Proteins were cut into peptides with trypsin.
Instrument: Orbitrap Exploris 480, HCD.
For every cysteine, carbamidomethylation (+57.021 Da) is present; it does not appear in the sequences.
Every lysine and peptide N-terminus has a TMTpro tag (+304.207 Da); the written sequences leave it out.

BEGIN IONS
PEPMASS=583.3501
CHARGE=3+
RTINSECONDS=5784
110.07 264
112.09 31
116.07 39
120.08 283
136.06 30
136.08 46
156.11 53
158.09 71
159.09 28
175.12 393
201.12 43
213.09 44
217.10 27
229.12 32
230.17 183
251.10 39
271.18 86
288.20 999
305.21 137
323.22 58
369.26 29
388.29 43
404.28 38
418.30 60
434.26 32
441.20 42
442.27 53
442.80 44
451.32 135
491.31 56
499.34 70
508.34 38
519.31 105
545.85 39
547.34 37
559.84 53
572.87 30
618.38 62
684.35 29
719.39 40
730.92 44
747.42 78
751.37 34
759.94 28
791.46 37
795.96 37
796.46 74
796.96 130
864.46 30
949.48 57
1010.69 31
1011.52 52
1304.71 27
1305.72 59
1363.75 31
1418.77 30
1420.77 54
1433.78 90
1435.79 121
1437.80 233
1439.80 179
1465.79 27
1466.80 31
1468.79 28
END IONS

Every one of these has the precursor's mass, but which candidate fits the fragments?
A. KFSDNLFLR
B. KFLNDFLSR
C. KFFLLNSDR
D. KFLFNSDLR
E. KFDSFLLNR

D, peptide KFLFNSDLR. Matching the b and y ions to the spectrum gives 7 for A, 7 for B, 6 for C, 10 for D and 5 for E.

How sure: confident, 99%
Annotation: 112.09 imm. R-NH3 | 120.08 imm. F | 158.09 y1-NH3+ | 175.12 y1+ | 271.18 y2-NH3+ | 288.20 y2+ | 305.21 whole tag | 369.26 b1++ | 442.80 b2++ | 499.34 b3++ | 572.87 b4++ | 730.92 b7++ | 751.37 y6+ | 864.46 y7+ | 1011.52 y8+